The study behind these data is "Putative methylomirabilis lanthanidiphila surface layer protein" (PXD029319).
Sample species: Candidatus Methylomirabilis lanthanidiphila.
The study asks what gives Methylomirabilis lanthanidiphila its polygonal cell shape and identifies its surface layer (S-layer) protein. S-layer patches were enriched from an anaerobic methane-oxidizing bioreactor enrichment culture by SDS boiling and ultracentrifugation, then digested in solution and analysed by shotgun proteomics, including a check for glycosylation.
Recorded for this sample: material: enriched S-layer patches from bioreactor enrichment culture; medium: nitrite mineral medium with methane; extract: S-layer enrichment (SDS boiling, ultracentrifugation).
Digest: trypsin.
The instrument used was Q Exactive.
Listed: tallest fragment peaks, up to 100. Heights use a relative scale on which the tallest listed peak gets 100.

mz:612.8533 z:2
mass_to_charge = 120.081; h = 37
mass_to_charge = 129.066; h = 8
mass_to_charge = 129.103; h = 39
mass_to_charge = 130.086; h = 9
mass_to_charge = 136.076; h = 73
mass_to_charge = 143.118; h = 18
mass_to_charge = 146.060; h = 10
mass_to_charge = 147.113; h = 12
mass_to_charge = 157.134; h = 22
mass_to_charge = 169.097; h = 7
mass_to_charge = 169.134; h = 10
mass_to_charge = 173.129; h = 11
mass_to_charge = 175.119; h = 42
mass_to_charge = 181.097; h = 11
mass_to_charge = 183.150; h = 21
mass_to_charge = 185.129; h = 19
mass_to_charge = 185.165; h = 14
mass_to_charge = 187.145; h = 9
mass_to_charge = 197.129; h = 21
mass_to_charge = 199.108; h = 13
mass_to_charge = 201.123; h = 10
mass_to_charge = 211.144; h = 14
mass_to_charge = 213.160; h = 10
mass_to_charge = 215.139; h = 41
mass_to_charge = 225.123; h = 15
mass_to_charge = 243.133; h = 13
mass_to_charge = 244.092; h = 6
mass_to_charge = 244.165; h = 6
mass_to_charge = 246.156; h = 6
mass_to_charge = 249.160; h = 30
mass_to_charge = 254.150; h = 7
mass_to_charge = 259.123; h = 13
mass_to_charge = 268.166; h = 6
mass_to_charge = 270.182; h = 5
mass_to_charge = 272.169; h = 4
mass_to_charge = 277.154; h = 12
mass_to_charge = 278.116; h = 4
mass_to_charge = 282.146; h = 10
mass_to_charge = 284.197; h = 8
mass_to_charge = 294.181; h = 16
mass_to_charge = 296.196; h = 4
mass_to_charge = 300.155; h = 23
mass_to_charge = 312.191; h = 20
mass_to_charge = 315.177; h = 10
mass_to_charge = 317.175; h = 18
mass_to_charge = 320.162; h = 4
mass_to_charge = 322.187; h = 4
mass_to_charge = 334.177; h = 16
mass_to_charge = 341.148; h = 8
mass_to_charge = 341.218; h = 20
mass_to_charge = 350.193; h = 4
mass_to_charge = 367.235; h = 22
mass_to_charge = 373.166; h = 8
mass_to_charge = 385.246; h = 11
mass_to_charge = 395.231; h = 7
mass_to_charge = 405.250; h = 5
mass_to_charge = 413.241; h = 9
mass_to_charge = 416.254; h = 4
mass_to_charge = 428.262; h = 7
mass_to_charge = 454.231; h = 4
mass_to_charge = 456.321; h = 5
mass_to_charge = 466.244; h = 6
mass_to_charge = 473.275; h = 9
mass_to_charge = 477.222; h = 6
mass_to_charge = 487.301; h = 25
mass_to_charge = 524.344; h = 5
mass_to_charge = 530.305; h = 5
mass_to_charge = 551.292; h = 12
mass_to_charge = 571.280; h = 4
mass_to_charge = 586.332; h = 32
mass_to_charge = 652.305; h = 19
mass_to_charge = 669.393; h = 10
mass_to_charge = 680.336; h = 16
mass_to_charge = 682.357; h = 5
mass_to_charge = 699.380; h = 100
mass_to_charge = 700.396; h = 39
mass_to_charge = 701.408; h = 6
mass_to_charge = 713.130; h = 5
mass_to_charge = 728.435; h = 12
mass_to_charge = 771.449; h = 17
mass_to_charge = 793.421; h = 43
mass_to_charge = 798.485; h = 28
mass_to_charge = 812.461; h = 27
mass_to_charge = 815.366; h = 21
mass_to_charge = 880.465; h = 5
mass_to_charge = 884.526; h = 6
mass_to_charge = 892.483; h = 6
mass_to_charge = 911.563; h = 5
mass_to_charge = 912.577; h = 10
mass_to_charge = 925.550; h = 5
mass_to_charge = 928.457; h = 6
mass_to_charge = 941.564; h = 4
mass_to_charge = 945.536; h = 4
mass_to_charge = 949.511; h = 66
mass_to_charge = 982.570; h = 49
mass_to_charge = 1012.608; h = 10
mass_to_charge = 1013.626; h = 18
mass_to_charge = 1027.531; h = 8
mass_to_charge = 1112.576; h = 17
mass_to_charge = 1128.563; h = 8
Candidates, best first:
  EIGLIPDQIAR | 0.99
PTMs: none; Calculated monoisotopic mass: 1223.6874 Da; Bonds covered: 7 of 10; From protein: Periplasmic heavy metal sensor (MELA_00979, A0A564ZHK7); Species: Candidatus Methylomirabilis; Stretches of unproven order: E1-I2, P6-D7, Q8-I9
Explained peaks: y1 (175.119), a2 (215.139), b2-H2O (225.123), b2 (243.133), y2 (246.156), b3-H2O (282.146), int. IGL (284.197), b3 (300.155), int. PDQ (341.148), y6^2+ (350.193), a4 (385.246), b4-H2O (395.231), b4 (413.241), int. IPDQ (454.231), y4 (487.301), y6-NH3 (682.357), y6 (699.380), y7 (812.461), y8 (925.550), y9 (982.570)